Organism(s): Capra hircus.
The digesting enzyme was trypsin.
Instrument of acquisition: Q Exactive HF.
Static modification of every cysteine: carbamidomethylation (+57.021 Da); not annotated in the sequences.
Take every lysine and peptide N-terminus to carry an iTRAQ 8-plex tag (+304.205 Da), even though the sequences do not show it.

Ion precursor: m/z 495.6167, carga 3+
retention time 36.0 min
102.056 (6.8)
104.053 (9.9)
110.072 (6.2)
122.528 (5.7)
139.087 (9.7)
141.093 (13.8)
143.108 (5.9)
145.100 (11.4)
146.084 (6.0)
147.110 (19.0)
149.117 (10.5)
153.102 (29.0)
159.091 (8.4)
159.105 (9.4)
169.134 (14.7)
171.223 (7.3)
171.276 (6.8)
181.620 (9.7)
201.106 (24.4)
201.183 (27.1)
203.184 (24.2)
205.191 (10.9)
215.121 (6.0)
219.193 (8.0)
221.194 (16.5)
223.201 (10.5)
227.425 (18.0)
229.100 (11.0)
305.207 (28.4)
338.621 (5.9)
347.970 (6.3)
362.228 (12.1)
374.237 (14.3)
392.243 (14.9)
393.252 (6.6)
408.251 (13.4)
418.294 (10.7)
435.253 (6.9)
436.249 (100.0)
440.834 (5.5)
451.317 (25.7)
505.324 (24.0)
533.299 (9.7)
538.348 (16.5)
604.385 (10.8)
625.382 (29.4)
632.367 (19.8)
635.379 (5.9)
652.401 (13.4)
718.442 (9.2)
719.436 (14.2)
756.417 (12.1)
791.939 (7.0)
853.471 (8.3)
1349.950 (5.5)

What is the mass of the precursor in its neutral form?
1483.828 Da. Working: subtract the proton mass 1.00728 from the m/z, then multiply by 3.

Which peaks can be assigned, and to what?
imm M at 104.053, a(1) at 408.251, b(1) at 436.249, y(1) at 451.317, b(2) at 533.299, y(2) at 538.348, a(3) at 604.385, y(3) at 625.382, b(3) at 632.367, y(4) at 756.417, y(5) at 853.471

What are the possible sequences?
  MPVPMSSK [99%]

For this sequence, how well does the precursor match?
Calculation gives m/z 495.6190, hence an error of -4.7 ppm.

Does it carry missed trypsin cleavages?
Missed sites: 0.

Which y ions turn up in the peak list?
y1, y2, y3, y4 and y5.